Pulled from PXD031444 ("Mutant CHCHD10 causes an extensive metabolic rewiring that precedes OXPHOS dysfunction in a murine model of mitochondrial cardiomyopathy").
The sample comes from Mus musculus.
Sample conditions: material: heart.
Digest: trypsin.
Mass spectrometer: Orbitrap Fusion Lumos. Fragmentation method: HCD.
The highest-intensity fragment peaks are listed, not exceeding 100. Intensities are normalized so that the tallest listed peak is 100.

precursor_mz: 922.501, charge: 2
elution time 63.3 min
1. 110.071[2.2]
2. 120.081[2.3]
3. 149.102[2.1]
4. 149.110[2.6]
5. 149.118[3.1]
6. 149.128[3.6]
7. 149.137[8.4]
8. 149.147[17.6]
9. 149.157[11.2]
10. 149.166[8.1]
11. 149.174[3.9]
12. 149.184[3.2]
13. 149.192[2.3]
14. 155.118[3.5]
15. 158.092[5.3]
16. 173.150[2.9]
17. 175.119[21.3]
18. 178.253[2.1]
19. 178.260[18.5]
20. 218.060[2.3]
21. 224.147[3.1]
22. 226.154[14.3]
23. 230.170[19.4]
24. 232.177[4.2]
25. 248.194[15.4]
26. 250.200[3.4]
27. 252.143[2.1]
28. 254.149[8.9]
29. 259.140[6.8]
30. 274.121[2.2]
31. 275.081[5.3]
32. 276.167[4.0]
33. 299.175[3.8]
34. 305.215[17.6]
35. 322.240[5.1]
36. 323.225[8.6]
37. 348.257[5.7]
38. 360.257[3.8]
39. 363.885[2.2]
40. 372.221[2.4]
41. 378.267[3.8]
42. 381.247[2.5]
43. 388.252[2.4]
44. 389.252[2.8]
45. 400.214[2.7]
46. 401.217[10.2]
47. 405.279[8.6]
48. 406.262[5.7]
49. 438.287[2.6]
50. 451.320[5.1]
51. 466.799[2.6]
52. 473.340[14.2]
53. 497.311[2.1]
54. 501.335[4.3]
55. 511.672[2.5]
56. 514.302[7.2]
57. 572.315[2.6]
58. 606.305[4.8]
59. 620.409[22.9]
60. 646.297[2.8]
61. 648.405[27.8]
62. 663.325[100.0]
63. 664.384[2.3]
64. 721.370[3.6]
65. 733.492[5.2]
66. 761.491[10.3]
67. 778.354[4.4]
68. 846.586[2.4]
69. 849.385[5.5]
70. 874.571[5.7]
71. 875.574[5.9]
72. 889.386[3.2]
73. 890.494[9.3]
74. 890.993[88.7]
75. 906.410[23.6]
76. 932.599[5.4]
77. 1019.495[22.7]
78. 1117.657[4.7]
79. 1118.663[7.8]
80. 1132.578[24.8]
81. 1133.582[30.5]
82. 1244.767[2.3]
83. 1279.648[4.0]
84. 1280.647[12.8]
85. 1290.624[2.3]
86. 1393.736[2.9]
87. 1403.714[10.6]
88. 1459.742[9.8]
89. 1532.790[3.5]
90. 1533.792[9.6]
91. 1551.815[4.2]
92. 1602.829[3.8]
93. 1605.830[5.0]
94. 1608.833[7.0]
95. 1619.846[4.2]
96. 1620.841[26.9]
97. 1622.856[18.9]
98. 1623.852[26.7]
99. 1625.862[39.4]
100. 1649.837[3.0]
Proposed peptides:
  (tmtpro)-M(ox)LFLLGADGGC(cam)ITR, fairly high
PTMs: a TMTpro tag on the N-terminus, oxidation on M1 and carbamidomethylation on C11; Elemental formula: C74[13C]7H135N19[15N]2O23S2; Monoisotopic mass: 1842.9657 Da; Backbone bonds with an ion: 11 of 13; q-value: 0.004; Protein: NADH-ubiquinone oxidoreductase 75 kDa subunit, mitochondrial (Ndufs1, Q91VD9); Residues: 544-557
Matched peaks:
m/z 175.12: y1
m/z 276.17: y2
m/z 389.25: y3
m/z 606.31: y5
m/z 663.33: y6
m/z 778.35: y7
m/z 849.39: y8
m/z 906.41: y9
m/z 1019.50: y10
m/z 1132.58: y11
m/z 1279.65: y12
m/z 158.09: y1-NH3
m/z 259.14: y2-NH3
m/z 372.22: y3-NH3
m/z 646.30: y6-NH3
m/z 889.39: y9-NH3
m/z 501.34: b2-CH4SO
m/z 648.41: b3-CH4SO
m/z 761.49: b4-CH4SO
m/z 874.57: b5-CH4SO
m/z 1117.66: b8-CH4SO
m/z 890.49: prec-CH4SO++
m/z 275.08: int(GGC(cam))
m/z 120.08: F immonium
m/z 305.22: whole tag
m/z 875.57: b5-CH4SO isotope
m/z 1133.58: y11 isotope